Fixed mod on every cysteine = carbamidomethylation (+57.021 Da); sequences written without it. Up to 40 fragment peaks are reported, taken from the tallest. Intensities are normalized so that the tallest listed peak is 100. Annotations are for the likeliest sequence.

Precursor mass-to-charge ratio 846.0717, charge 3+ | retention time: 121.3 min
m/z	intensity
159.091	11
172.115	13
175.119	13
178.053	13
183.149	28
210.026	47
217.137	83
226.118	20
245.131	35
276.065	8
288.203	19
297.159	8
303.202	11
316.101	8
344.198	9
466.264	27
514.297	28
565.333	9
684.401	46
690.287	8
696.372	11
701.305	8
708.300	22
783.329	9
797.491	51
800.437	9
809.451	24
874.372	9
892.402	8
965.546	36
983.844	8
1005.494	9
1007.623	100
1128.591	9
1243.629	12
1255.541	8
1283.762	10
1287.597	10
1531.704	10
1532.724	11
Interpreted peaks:
m/z 965.546: y9
m/z 466.264: y4
m/z 809.451: y7
m/z 708.300: b6
m/z 1243.629: y11
m/z 303.202: y3
m/z 696.372: y6
m/z 1531.704: y13
m/z 344.198: b3-H2O
m/z 874.372: b8-H2O
m/z 565.333: y5
m/z 690.287: b6-H2O
Rank 1: FLTCADPSLQCDYGVIMVYGVK
Confidence in the match: firm, 99%
Modified residues: only the fixed ones | Theoretical neutral mass: 2535.1848 Da | Mass error: +3.3 ppm | Cleavages seen: 9 of 21 | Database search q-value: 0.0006 | Organism: Salmo salar | Residues the ladder does not order: F1-D6, P7-L9, Q10-C11, D12-Y13, G14-V15, G20-K22

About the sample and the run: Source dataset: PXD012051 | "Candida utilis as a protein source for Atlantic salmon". Source species: Salmo salar. Recorded for this sample: material: blood plasma. Proteolysis was carried out with trypsin. Measurements were performed with Q Exactive as the instrument.